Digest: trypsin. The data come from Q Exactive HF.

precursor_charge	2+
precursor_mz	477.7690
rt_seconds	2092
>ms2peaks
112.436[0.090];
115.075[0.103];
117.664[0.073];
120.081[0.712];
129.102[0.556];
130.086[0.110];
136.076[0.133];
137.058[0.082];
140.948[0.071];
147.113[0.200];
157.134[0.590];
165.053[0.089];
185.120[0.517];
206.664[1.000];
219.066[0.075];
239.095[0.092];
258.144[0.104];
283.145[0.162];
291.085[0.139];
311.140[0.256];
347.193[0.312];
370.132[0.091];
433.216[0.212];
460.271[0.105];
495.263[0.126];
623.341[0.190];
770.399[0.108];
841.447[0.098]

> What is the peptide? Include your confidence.
LAFYIAEK, 99%

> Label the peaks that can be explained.
- 147.113: y1
- 347.193: y3
- 623.341: y5
- 841.447: y7
- 495.263: b4
- 129.102: y1-H2O
- 130.086: y1-NH3
- 258.144: y2-H2O
- 157.134: a2
- 283.145: FY-CO internal
- 311.140: FY internal
- 120.081: F immonium
- 136.076: Y immonium

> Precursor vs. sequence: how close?
The theoretical m/z is 477.7684, which gives an error of +1.3 ppm.